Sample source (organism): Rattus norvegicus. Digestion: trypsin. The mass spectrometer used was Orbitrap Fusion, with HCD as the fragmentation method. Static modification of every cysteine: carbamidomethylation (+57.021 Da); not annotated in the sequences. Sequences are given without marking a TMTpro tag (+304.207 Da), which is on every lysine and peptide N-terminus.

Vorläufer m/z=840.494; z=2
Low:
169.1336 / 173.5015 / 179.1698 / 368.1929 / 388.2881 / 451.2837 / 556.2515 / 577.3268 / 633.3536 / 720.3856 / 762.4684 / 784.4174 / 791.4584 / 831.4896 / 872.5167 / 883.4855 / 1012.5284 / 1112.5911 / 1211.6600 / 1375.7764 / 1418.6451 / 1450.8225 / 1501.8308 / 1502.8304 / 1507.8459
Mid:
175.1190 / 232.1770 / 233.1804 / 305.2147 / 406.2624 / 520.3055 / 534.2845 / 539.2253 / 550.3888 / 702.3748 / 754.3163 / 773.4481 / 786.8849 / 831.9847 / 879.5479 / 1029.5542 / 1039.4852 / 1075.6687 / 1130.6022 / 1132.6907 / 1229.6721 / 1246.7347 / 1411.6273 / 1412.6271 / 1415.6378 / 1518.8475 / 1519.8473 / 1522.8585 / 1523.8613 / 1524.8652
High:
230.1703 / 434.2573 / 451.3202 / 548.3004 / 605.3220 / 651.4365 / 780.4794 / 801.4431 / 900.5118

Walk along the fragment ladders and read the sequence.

The 2+ precursor ion, m/z 840.494, has neutral mass 1678.973 Da.

The y series goes from the C-terminus, and its starting value is water plus a proton (19.018):
y1 451.3202: +432.3024 = K(+304.21)
y2 550.3888: +99.0686 = V
y3 651.4365: +101.0477 = T
y4 780.4794: +129.0429 = E
y5 879.5479: +99.0685 = V
y7 1075.6687: +196.1208 = maybe P + V; order not shown
y8 1132.6907: +57.0220 = G
y9 1246.7347: +114.0440 = N
Difference between MH+ and the last y ion: 433.25 = E with the terminal +304.21

The b ions, taken from the N-terminus, build up from a proton (1.007):
b1 434.2573: +433.2500 = E with the terminal +304.21
b2 548.3004: +114.0431 = N
b3 605.3220: +57.0216 = G
b4 702.3748: +97.0528 = P
b5 801.4431: +99.0683 = V
b6 900.5118: +99.0687 = V
b7 1029.5542: +129.0424 = E
b8 1130.6022: +101.0480 = T
b9 1229.6721: +99.0699 = V
The whole peptide (MH+ - H2O) lies 432.30 above the last b ion, matching K(+304.21)

The assignment is ENGPVVETVK, and calculation gives its mass as 1678.975 Da.

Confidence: confident, 99%
Peak identities: 451.3202 (y1+ +K), 550.3888 (y2+ +V), 651.4365 (y3+ +T), 780.4794 (y4+ +E), 879.5479 (y5+ +V), 1075.6687 (y7+ +PV), 1132.6907 (y8+ +G), 1246.7347 (y9+ +N), 434.2573 (b1+ +E), 548.3004 (b2+ +N), 605.3220 (b3+ +G), 702.3748 (b4+ +P), 801.4431 (b5+ +V), 900.5118 (b6+ +V), 1029.5542 (b7+ +E), 1130.6022 (b8+ +T), 1229.6721 (b9+ +V), 762.4684 (y4-H2O+), 784.4174 (b5-NH3+), 883.4855 (b6-NH3+), 1012.5284 (b7-NH3+), 1112.5911 (b8-H2O+), 1211.6600 (b9-H2O+), 406.2624 (a1+), 520.3055 (a2+), 577.3268 (a3+), 773.4481 (a5+), 872.5167 (a6+), 831.4896 (precursor-H2O++), 831.9847 (precursor-NH3++), 368.1929 (internal-NGPV), 305.2147 (tag ion)